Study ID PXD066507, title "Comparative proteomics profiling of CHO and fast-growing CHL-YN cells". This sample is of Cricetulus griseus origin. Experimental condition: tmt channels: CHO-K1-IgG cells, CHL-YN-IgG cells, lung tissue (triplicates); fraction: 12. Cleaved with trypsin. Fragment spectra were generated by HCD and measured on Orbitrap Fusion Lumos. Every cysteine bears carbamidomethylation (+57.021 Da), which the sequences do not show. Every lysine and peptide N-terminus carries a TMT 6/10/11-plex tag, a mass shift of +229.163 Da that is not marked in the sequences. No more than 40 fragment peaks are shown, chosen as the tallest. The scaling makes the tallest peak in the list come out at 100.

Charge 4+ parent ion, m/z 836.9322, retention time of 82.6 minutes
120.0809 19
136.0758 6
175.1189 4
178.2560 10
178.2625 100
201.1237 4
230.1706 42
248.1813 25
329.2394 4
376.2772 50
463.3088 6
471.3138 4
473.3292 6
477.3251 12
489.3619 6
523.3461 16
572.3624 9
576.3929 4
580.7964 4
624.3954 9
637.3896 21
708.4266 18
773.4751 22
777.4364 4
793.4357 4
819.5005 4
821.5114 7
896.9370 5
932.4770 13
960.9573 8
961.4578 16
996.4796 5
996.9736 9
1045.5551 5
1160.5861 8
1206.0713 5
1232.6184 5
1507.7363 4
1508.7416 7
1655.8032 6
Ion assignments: 376.2772 = y1+ +K, 523.3461 = y2+ +F, 637.3896 = y3+ +N, 708.4266 = y4+ +A, 821.5114 = y5+ +L, 777.4364 = y12++, 471.3138 = b3+ +AGL, 572.3624 = b4+ +T, 932.4770 = b7+ +MND, 1045.5551 = b8+ +I, 1160.5861 = b9+ +D, 1507.7363 = b12+ +AFE, 960.9573 = b15++ +FHE, 996.4796 = b16++ +A, 1206.0713 = b20++, 120.0809 = imm F, 230.1706 = whole tag, 961.4578 = b15++ isotope, 996.9736 = b16++ isotope, 1508.7416 = b12+ isotope
First choice: AGLTMNDIDAFEFHEAFSGQILANFK
Confidence in the match: confident, 99%
PTMs: only the fixed ones
Calculated mass: 3343.6953 Da
Backbone bonds with an ion: 15 of 25
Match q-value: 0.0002
Residues whose order the peaks leave open: A1-L3, M5-D7, A10-E12, F13-H14, F17-Q20